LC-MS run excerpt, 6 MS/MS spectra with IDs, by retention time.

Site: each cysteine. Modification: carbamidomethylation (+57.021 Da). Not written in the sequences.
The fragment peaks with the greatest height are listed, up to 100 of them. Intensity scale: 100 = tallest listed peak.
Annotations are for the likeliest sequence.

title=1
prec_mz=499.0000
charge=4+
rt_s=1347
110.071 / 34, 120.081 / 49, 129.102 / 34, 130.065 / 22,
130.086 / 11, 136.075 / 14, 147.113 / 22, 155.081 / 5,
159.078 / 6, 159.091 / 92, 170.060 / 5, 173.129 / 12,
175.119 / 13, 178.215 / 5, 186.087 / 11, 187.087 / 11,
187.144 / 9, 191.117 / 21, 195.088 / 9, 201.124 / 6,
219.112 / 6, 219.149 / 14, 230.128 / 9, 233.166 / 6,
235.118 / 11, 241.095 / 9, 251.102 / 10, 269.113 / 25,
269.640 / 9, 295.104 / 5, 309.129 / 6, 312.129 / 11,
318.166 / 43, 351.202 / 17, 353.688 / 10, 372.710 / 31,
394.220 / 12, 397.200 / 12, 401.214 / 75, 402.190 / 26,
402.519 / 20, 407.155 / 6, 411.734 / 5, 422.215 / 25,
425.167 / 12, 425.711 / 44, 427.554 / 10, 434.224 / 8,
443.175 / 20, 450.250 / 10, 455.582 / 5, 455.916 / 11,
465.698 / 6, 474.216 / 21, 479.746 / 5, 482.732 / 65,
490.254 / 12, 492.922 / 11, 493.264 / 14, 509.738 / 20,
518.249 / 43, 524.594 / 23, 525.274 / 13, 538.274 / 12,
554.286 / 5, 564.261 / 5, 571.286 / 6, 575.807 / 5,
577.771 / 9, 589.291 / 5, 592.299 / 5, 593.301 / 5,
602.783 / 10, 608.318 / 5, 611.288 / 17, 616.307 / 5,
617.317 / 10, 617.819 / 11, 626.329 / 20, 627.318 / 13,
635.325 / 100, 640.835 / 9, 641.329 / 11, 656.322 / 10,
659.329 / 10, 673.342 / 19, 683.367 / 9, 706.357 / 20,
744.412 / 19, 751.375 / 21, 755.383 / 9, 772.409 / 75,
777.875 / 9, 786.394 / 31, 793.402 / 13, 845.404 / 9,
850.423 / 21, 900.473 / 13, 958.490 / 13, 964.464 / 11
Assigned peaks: 175.119 = y1 | 401.214 = y3 | 538.274 = y4 | 269.640 = y4++ | 635.325 = y5 | 318.166 = y5++ | 706.357 = y6 | 353.688 = y6++ | 793.402 = y7 | 397.200 = y7++ | 850.423 = y8 | 425.711 = y8++ | 964.464 = y9 | 482.732 = y9++ | 518.249 = y10++ | 611.288 = y11++ | 786.394 = y15++ | 524.594 = y15+++ | 589.291 = y17+++ | 422.215 = b4 | 673.342 = b7 | 772.409 = b8 | 958.490 = b9 | 479.746 = b9++ | 845.404 = b17++ | 617.317 = y5-H2O | 474.216 = y9-NH3++ | 509.738 = y10-NH3++ | 602.783 = y11-NH3++ | 777.875 = y15-NH3++ | 656.322 = b7-NH3 | 755.383 = b8-NH3 | 394.220 = a4 | 744.412 = a8 | 155.081 = int(PG) | 159.078 = int(SA) | 186.087 = int(AN) | 195.088 = int(GH) | 235.118 = int(HP) | 309.129 = int(NGH) | 351.202 = int(PPGV) | 608.318 = int(PPGVWA) | 110.071 = imm(H) | 159.091 = imm(W)
Rank 1: LNGHPPGVWANGSAPHPER (firm)

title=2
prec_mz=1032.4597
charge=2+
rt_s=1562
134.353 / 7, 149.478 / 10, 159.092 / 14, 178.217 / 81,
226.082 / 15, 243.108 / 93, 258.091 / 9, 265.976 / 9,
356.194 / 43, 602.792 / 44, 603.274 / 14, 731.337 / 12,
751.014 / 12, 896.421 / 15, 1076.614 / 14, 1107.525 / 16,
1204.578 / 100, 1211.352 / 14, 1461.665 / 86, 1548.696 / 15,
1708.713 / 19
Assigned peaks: 896.421 = y9 | 1107.525 = y11 | 1204.578 = y12 | 602.792 = y12++ | 1461.665 = y14 | 731.337 = y14++ | 1548.696 = y15 | 1708.713 = y16 | 243.108 = b2 | 356.194 = b3 | 226.082 = b2-NH3 | 258.091 = int(PC)
Rank 1: NQICSPCPPNSFSSAGGQR (good)

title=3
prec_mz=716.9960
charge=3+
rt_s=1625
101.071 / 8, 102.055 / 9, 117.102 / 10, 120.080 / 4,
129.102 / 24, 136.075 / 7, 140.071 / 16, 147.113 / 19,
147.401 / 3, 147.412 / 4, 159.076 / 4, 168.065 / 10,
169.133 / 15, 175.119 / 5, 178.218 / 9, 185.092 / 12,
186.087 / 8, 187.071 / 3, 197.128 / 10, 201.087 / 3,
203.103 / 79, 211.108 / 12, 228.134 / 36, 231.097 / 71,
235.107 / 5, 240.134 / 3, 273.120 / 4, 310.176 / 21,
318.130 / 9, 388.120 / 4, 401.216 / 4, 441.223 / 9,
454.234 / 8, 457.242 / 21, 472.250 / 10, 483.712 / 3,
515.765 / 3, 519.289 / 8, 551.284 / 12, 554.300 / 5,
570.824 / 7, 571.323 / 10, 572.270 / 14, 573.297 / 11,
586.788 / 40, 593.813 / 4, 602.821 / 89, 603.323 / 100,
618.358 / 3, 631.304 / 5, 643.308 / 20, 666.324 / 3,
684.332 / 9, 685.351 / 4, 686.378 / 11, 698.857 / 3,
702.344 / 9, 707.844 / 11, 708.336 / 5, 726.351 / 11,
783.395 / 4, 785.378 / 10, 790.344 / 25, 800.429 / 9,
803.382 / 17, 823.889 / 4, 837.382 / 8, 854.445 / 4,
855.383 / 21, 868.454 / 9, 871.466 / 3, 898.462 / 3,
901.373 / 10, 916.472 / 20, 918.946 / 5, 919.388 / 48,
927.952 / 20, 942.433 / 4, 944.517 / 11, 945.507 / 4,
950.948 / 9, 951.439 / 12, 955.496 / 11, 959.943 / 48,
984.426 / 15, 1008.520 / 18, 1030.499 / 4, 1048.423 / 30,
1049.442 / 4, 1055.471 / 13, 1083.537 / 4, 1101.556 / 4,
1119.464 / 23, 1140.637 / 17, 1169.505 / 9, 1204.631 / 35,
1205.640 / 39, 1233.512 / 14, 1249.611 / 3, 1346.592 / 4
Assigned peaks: 147.113 = y1 | 310.176 = y2 | 457.242 = y3 | 572.270 = y4 | 643.308 = y5 | 790.344 = y6 | 919.388 = y7 | 1048.423 = y8 | 1119.464 = y9 | 1233.512 = y10 | 1346.592 = y11 | 823.889 = y14++ | 959.943 = y17++ | 231.097 = b2 | 318.130 = b3 | 631.304 = b6 | 702.344 = b7 | 803.382 = b8 | 916.472 = b9 | 515.765 = b10++ | 1101.556 = b11 | 551.284 = b11++ | 129.102 = y1-H2O | 726.351 = y6-CH4SO | 855.383 = y7-CH4SO | 901.373 = y7-H2O | 984.426 = y8-CH4SO | 1055.471 = y9-CH4SO | 1169.505 = y10-CH4SO | 927.952 = y17-CH4SO++ | 950.948 = y17-H2O++ | 951.439 = y17-NH3++ | 684.332 = b7-H2O | 785.378 = b8-H2O | 898.462 = b9-H2O | 1083.537 = b11-H2O | 203.103 = a2 | 159.076 = int(AD-CO) | 186.087 = int(GQ) | 187.071 = int(AD) | 201.087 = int(AE) | 228.134 = int(LN) | 273.120 = int(SGQ) | 401.216 = int(SGQK) | 101.071 = imm(Q) | 102.055 = imm(E) | 120.080 = imm(F) | 136.075 = imm(Y) | 1049.442 = y8 13C
Rank 1: TESGQKATLNAEEM(+15.99)ADFYK (firm)

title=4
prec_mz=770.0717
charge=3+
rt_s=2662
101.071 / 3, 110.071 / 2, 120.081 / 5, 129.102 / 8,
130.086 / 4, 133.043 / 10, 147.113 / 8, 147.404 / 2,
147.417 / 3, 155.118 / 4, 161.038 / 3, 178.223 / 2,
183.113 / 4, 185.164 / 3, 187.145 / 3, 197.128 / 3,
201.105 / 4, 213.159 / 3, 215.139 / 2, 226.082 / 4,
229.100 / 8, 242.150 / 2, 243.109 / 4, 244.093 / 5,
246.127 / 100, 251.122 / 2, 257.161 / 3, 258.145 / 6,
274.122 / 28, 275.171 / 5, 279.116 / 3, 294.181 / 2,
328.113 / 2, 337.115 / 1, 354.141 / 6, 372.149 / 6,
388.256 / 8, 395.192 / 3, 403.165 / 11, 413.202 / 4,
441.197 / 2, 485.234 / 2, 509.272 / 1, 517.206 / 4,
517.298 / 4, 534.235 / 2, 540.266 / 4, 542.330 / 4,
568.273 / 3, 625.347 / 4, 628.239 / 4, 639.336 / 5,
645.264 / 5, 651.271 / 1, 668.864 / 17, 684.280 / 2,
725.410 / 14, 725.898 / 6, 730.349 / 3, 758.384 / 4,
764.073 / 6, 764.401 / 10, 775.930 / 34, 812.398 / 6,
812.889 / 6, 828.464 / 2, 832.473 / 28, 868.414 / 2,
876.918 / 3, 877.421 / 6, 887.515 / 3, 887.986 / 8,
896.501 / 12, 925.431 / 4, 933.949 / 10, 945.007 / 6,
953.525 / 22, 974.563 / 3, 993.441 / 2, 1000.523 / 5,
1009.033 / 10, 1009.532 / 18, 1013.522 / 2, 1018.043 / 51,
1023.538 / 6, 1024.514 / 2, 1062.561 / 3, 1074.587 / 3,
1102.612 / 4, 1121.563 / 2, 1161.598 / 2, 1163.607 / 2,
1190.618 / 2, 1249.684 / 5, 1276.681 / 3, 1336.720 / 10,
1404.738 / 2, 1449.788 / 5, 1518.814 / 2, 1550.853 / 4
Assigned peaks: 147.113 = y1 | 275.171 = y2 | 388.256 = y3 | 517.298 = y4 | 974.563 = y8 | 1102.612 = y9 | 1249.684 = y10 | 625.347 = y10++ | 1336.720 = y11 | 668.864 = y11++ | 725.410 = y12++ | 1550.853 = y13 | 775.930 = y13++ | 832.473 = y14++ | 896.501 = y15++ | 953.525 = y16++ | 1018.043 = y17++ | 1074.587 = y18++ | 274.122 = b2 | 403.165 = b3 | 517.206 = b4 | 645.264 = b5 | 129.102 = y1-H2O | 130.086 = y1-NH3 | 257.161 = y2-H2O | 258.145 = y2-NH3 | 887.986 = y15-NH3++ | 945.007 = y16-NH3++ | 1009.532 = y17-NH3++ | 628.239 = b5-NH3 | 133.043 = a1 | 246.127 = a2 | 764.073 = prec-H2O+++ | 764.401 = prec-NH3+++ | 187.145 = int(LT-CO) | 197.128 = int(LT-H2O) | 215.139 = int(LT) | 226.082 = int(EN-H2O) | 242.150 = int(QL) | 243.109 = int(NQ) | 244.093 = int(EN) | 354.141 = int(ENQ-H2O) | 372.149 = int(ENQ) | 485.234 = int(IENQ) | 101.071 = imm(Q) | 120.081 = imm(F)
Rank 1: CIENQLTLSFQSRLTELQK (firm)

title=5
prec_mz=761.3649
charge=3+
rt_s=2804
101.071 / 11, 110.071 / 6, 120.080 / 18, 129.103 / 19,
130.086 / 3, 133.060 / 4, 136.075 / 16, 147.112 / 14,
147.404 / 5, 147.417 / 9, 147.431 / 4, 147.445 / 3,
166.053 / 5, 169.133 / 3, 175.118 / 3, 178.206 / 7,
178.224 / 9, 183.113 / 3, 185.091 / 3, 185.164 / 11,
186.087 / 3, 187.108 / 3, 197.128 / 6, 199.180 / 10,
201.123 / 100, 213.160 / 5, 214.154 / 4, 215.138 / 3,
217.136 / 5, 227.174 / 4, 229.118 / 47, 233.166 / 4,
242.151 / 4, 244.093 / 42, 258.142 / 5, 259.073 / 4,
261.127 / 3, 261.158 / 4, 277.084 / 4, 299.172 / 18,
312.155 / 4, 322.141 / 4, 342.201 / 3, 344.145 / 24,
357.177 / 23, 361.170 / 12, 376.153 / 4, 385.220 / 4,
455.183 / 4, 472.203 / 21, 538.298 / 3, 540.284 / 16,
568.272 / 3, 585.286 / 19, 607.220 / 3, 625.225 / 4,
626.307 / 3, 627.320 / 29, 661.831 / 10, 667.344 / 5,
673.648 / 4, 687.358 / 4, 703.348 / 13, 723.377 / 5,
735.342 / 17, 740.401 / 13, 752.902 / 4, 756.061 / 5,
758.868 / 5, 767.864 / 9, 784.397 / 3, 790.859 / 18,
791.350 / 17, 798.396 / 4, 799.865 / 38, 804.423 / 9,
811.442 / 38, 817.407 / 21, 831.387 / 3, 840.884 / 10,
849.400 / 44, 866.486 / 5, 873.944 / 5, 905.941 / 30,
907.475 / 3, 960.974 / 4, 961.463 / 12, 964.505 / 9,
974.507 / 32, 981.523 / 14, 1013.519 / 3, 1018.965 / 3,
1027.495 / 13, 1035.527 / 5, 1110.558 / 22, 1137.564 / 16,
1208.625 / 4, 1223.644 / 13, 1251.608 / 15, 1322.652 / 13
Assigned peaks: 147.112 = y1 | 540.284 = y4 | 627.320 = y5 | 740.401 = y6 | 811.442 = y7 | 974.507 = y8 | 1137.564 = y9 | 1251.608 = y10 | 626.307 = y10++ | 1322.652 = y11 | 661.831 = y11++ | 735.342 = y12++ | 799.865 = y13++ | 849.400 = y14++ | 905.941 = y15++ | 1027.495 = y17++ | 229.118 = b2 | 344.145 = b3 | 472.203 = b4 | 585.286 = b5 | 129.103 = y1-H2O | 130.086 = y1-NH3 | 258.142 = y2-NH3 | 385.220 = y3-H2O | 723.377 = y6-NH3 | 703.348 = y12-CH4SO++ | 767.864 = y13-CH4SO++ | 790.859 = y13-H2O++ | 791.350 = y13-NH3++ | 817.407 = y14-CH4SO++ | 840.884 = y14-NH3++ | 873.944 = y15-CH4SO++ | 960.974 = y16-H2O++ | 961.463 = y16-NH3++ | 1018.965 = y17-NH3++ | 455.183 = b4-NH3 | 201.123 = a2 | 185.164 = int(LV-CO) | 186.087 = int(AN) | 213.160 = int(LV) | 214.154 = int(QL-CO) | 242.151 = int(QL) | 244.093 = int(DQ) | 259.073 = int(EM(+15.99)-H2O) | 277.084 = int(EM(+15.99)) | 342.201 = int(LVE) | 357.177 = int(LDQ) | 376.153 = int(VEM(+15.99)) | 101.071 = imm(Q) | 110.071 = imm(H) | 136.075 = imm(Y)
Rank 1: DLDQLVEM(+15.99)ANYYALSHQQK (firm)

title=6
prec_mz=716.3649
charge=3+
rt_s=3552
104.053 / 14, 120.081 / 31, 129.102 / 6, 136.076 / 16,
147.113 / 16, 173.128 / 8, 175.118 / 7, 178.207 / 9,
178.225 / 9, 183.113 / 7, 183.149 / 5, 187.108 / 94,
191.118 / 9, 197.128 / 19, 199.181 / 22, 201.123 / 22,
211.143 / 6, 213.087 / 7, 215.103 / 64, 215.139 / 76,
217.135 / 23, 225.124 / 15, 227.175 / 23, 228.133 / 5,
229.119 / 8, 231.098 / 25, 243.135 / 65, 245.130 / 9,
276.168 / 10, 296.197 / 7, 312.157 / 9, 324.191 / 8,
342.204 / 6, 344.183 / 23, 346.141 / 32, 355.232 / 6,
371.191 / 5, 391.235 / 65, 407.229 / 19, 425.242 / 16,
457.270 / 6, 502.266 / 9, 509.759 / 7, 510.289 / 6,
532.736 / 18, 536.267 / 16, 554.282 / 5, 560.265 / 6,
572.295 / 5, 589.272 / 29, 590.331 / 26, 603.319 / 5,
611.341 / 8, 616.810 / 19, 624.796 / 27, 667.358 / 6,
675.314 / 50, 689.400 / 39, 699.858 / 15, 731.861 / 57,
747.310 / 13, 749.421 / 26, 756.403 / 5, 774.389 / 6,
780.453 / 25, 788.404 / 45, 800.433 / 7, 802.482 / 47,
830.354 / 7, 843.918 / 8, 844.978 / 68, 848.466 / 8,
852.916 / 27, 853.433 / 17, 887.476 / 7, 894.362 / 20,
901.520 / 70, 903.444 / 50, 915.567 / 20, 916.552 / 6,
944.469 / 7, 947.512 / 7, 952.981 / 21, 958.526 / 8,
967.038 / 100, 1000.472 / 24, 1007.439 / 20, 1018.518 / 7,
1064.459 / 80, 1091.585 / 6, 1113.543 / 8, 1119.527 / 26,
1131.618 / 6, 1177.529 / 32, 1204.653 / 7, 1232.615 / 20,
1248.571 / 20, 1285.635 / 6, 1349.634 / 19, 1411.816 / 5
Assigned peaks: 175.118 = y1 | 276.168 = y2 | 747.310 = y6 | 894.362 = y7 | 1007.439 = y8 | 1064.459 = y9 | 532.736 = y9++ | 1177.529 = y10 | 589.272 = y10++ | 1248.571 = y11 | 624.796 = y11++ | 1349.634 = y12 | 675.314 = y12++ | 731.861 = y13++ | 788.404 = y14++ | 852.916 = y15++ | 903.444 = y16++ | 952.981 = y17++ | 243.135 = b2 | 342.204 = b3 | 572.295 = b5 | 830.354 = y7-CH4SO | 1000.472 = y9-CH4SO | 1113.543 = y10-CH4SO | 1285.635 = y12-CH4SO | 699.858 = y13-CH4SO++ | 756.403 = y14-CH4SO++ | 843.918 = y15-H2O++ | 944.469 = y17-NH3++ | 225.124 = b2-H2O | 324.191 = b3-H2O | 425.242 = b4-H2O | 554.282 = b5-H2O | 667.358 = b6-H2O | 780.453 = b7-H2O | 215.139 = a2 | 344.183 = int(TEI) | 355.232 = int(ALGL) | 457.270 = int(TEIL) | 104.053 = imm(M)
Rank 1: ELVTEILTALGLM(+15.99)SCSHTR (firm)

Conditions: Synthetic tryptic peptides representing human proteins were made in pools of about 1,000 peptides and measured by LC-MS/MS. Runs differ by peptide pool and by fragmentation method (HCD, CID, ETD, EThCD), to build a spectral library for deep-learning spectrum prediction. The sample: run type: standard; material: synthetic tryptic peptide pool. The peptide ions were fragmented by HCD; the mass spectrometer was Orbitrap Fusion ETD. Source: synthetic peptides.